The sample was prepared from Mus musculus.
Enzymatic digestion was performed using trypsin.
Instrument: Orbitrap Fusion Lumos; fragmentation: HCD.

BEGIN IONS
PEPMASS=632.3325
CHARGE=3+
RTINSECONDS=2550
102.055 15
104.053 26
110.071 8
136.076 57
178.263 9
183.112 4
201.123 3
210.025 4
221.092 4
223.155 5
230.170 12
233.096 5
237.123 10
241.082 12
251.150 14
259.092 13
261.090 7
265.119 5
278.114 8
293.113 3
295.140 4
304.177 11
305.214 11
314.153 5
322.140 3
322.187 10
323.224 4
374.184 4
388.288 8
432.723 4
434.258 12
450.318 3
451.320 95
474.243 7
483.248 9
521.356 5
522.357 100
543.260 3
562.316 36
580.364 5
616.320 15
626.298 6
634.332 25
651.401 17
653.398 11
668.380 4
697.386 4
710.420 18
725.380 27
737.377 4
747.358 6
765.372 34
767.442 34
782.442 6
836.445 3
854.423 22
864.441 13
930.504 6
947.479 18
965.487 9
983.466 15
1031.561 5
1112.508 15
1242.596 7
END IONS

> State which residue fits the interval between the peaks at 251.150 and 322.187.
Peak-to-peak difference 71.037; matches alanine (A), residue mass 71.037.

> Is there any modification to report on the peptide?
Yes, this peptide has a TMTpro tag on K16.

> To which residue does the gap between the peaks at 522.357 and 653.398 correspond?
Gap of 131.041 observed, consistent with residue mass 131.040 for methionine (M).

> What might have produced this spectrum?
HLAPGGTMVTYGGMAK(tmtpro)
How sure: 99%
Next best: none

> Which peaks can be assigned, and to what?
imm M (104.053); imm H (110.071); imm Y (136.076); int(VT-H2O) (183.112); int(VT) (201.123); int(YG) (221.092); a2 (223.155); int(TM) (233.096); int(TY-CO) (237.123); b2 (251.150); int(TY) (265.119); int(YGG) (278.114); b3-H2O (304.177); whole tag (305.214); int(TYG) (322.140); b3 (322.187); b8-H2O++ (374.184); b9++ (432.723); y1 (451.320); b10-H2O++ (474.243); b10++ (483.248); y2 (522.357); int(PGGTMV) (543.260); b7-H2O (616.320); b7 (634.332); y3 (653.398); y4 (710.420); a8 (737.377); b8-H2O (747.358); b8 (765.372); y5 (767.442); a9 (836.445); b9 (864.441); y6 (930.504); b10-H2O (947.479); b10 (965.487); y7 (1031.561); b13 (1242.596)

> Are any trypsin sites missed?
No.